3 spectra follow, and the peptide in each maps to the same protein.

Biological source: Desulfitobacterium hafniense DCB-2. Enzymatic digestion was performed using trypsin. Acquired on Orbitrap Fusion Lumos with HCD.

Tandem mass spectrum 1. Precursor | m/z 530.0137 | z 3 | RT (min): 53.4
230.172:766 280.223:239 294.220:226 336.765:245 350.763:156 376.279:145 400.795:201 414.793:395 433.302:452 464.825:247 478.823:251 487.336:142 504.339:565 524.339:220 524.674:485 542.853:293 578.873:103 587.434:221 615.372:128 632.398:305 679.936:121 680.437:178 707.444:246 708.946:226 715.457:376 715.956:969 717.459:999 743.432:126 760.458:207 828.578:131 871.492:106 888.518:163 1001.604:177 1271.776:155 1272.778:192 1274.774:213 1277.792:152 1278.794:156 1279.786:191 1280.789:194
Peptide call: [TMT6plex]-K[TMT6plex]IQQQAGK[TMT6plex] [secure]
Annotated peaks:
230.172,whole tag
294.220,b1²⁺
350.763,b2²⁺
376.279,y1
414.793,b3²⁺
433.302,y2
478.823,b4²⁺
504.339,y3
524.339,parent-NH3³⁺
542.853,b5²⁺
587.434,b1
615.372,y4-NH3
632.398,y4
743.432,y5-NH3
760.458,y5
828.578,b3
871.492,y6-NH3
888.518,y6
1001.604,y7

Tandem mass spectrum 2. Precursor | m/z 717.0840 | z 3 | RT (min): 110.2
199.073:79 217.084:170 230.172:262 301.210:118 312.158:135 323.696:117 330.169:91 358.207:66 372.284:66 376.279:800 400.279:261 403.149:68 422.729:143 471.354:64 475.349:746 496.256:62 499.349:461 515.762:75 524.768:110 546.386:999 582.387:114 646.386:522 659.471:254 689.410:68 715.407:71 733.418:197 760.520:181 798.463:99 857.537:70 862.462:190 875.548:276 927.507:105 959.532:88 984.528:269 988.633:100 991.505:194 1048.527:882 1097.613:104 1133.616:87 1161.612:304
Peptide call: [TMT6plex]-AVVM[Oxidation]SEEGLLDTLAVK[TMT6plex] [secure]
Annotated peaks:
199.073,int. SE-H2O
217.084,int. SE
230.172,whole tag
301.210,b1
312.158,int. LDT-H2O
330.169,int. LDT
372.284,a2
376.279,y1
400.279,b2
403.149,int. SEEG
471.354,a3
475.349,y2
499.349,b3
546.386,y3
582.387,b4-CH4SO
646.386,b4
659.471,y4
715.407,b5-H2O
733.418,b5
760.520,y5
798.463,b6-CH4SO
857.537,y6-H2O
862.462,b6
875.548,y6
927.507,b7-CH4SO
984.528,b8-CH4SO
988.633,y7
991.505,b7
1048.527,b8
1097.613,b9-CH4SO
1133.616,a9
1161.612,b9

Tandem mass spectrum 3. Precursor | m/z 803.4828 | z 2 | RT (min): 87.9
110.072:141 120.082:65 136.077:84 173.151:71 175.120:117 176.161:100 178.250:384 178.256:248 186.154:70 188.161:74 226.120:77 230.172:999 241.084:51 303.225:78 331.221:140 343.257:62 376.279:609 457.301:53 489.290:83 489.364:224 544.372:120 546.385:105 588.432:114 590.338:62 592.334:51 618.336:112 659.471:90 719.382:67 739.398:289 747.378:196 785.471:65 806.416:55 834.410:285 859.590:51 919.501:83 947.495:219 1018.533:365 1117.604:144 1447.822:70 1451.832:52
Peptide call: [TMT6plex]-TSAEESLAVLK[TMT6plex] [secure]
Annotated peaks:
230.172,whole tag
303.225,a1
331.221,b1
376.279,y1
489.290,b3
489.364,y2
588.432,y3
590.338,a4
618.336,b4
659.471,y4
719.382,a5
747.378,b5
806.416,a6
834.410,b6
859.590,y6
919.501,a7
947.495,b7
1018.533,b8
1117.604,b9

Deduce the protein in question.
CoA-substrate-specific enzyme activase (Dhaf_3911, B8FSD8).

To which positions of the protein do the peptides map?
AVVMSEEGLLDTLAVK (17-32), TSAEESLAVLK (39-49), KIQQQAGK (195-202).

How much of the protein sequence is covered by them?
35 of 264 residues; coverage 13%.